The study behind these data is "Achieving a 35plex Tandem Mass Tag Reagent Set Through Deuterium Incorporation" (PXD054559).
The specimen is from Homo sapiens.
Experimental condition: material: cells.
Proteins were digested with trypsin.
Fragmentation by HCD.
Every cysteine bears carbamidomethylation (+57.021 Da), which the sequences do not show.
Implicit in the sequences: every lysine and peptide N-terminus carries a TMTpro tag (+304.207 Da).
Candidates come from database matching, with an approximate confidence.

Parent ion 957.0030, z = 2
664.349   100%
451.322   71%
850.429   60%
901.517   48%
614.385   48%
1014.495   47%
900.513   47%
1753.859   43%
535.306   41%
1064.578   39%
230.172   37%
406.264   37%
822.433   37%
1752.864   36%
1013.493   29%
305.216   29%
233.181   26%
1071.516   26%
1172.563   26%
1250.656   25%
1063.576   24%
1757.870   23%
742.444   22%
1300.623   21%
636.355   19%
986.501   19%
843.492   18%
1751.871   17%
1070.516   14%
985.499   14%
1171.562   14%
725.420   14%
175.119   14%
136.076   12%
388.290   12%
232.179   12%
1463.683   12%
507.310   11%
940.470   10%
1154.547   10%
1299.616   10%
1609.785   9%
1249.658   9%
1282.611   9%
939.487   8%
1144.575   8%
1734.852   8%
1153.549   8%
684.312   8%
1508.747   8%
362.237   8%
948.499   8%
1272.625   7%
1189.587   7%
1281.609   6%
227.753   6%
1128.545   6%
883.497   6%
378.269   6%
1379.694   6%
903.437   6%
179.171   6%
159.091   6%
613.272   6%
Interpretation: TEEWYGTQYK (99%)
Chemical formula: C76[13C]14H131N15[15N]4O26 | Mass error: +2.7 ppm | Share of listed intensity explained: 58% | Cleavages seen: 9 of 9 | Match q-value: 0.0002 | From protein: Insulin-degrading enzyme (IDE, P14735) | Organism: Homo sapiens | Observed mass: 1911.991 Da | Residues whose order the peaks leave open: none
What each peak is:
664.349   100% b3
451.322   71% y1
850.429   60% b4
901.517   48% y5 13C
614.385   48% y2
1014.495   47% unassigned
900.513   47% y5
1753.859   43% unassigned
535.306   41% b2
1064.578   39% unassigned
230.172   37% unassigned
406.264   37% b1
822.433   37% a4
1752.864   36% unassigned
1013.493   29% b5
305.216   29% cleaved tag
233.181   26% unassigned
1071.516   26% unassigned
1172.563   26% unassigned
1250.656   25% unassigned
1063.576   24% y6
1757.870   23% unassigned
742.444   22% y3
1300.623   21% unassigned
636.355   19% a3
986.501   19% unassigned
843.492   18% y4
1751.871   17% unassigned
1070.516   14% b6
985.499   14% a5
1171.562   14% b7
725.420   14% y3-NH3
175.119   14% unassigned
136.076   12% Y immonium
388.290   12% unassigned
232.179   12% unassigned
1463.683   12% unassigned
507.310   11% a2
940.470   10% unassigned
1154.547   10% b7-H2O 13C
1299.616   10% b8
1609.785   9% unassigned
1249.658   9% y7
1282.611   9% b8-H2O 13C
939.487   8% unassigned
1144.575   8% unassigned
1734.852   8% unassigned
1153.549   8% b7-H2O
684.312   8% unassigned
1508.747   8% unassigned
362.237   8% unassigned
948.499   8% precursor-NH3(2+)
1272.625   7% unassigned
1189.587   7% unassigned
1281.609   6% b8-H2O
227.753   6% unassigned
1128.545   6% unassigned
883.497   6% unassigned
378.269   6% a1
1379.694   6% unassigned
903.437   6% unassigned
179.171   6% unassigned
159.091   6% W immonium
613.272   6% unassigned